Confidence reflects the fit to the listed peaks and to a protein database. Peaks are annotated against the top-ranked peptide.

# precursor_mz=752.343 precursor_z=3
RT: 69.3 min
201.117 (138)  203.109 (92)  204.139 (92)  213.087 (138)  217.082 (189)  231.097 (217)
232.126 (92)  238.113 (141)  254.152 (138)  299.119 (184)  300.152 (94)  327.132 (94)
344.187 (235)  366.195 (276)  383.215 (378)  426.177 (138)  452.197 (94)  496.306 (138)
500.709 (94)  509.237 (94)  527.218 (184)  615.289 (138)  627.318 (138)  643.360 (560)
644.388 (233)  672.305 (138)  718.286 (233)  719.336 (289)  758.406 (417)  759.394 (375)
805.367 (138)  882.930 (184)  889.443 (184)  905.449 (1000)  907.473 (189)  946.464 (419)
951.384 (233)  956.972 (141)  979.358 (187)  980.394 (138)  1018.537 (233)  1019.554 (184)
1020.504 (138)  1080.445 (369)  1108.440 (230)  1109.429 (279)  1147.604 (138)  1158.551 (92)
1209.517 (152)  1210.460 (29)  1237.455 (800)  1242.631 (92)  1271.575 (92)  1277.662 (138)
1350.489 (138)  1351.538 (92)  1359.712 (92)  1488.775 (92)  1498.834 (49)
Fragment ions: 383.215 is y3+, 496.306 is y4+, 643.360 is y5+, 758.406 is y6+, 905.449 is y7+, 1018.537 is y8+, 1147.604 is y9+, 217.082 is b2+, 1108.440 is b9+, 1237.455 is b10+, 366.195 is y3-NH3+
Sequence: SETREDC[Carbamidomethyl]TEELFDFLHAR [90%]
Elemental formula: C95H143N27O35S; Explained intensity: 36%; Cleavages seen: 8 of 17; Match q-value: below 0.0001; From protein: Cytochrome b-c1 complex subunit 6 (UCRH, C1BHM7); Residues: 60-77; Neutral mass: 2254.007 Da; Residues whose order the peaks leave open: S1-E2, T3-E9, H16-R18

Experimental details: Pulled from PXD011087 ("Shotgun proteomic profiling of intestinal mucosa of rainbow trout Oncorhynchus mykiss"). Sample source (organism): Oncorhynchus mykiss. Posterior intestinal mucosa scraped, pooled from 3 fish, lysed in urea/thiourea/CHAPS buffer, FASP digestion with trypsin/Lys-C, iRT peptides spiked; microflow C18 LC on TripleTOF 5600+, information-dependent acquisition (Top-40) for library, SWATH for quantification. Conditions of this sample: material: posterior intestinal mucosa; treatment: Yersinia ruckeri biotype 1 (CSF007-82) bath exposure; time: 3 days post exposure; extract: FASP tryptic digest. Proteins were cut into peptides with trypsin. Mass spectrometer: TripleTOF 5600.